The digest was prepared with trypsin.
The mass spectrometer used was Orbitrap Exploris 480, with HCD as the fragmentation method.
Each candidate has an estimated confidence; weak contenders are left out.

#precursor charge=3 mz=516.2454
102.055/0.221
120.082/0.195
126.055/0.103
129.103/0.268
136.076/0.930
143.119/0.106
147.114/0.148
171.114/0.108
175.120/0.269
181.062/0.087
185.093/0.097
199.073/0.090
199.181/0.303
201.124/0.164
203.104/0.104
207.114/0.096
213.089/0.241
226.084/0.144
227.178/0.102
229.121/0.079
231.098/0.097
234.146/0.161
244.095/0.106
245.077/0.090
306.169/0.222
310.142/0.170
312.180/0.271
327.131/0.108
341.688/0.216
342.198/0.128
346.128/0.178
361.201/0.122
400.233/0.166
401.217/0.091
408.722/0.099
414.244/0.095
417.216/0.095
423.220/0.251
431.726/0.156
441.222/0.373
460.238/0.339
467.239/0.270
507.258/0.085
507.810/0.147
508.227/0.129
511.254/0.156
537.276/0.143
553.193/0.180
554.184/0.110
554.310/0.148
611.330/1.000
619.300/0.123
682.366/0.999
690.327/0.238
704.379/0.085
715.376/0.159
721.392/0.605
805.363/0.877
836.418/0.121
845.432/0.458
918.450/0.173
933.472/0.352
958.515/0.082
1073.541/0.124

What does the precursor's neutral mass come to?
1545.714 Da; that is (m/z − 1.00728) times 3.

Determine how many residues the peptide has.
Its length is 13 residues.

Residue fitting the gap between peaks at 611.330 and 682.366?
gap=71.036; residue=alanine (A); residue mass=71.037

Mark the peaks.
175.12 y1 +R; 312.18 y2 +H; 441.22 y3 +E; 554.31 y4 +I; 611.33 y5 +G; 306.17 y5 2+; 682.37 y6 +A; 341.69 y6 2+; 845.43 y7 +Y; 423.22 y7 2+; 958.52 y8 +L; 1073.54 y9 +D; 537.28 y9 2+; 244.10 b2 +EN; 226.08 b2-H2O; 327.13 b3-H2O; 102.06 a1; 143.12 internal-GI-CO; 171.11 internal-GI; 201.12 internal-DL-CO; 203.10 internal-TE-CO; 213.09 internal-TE-H2O; 229.12 internal-DL; 231.10 internal-TE; 245.08 internal-ED; 346.13 internal-TED; 136.08 imm(Y)

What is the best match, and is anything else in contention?
ENTEDLYAGIEHR (99%)

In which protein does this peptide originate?
Isocitrate dehydrogenase (NAD(+)) (GFC01_06970, A0A6N7IPR2, Desulfofundulus thermobenzoicus), residues 118 to 130; it is shared, with other genes numbering 1.

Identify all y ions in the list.
y1, y2, y3, y4, y5, y6, y7, y8 and y9.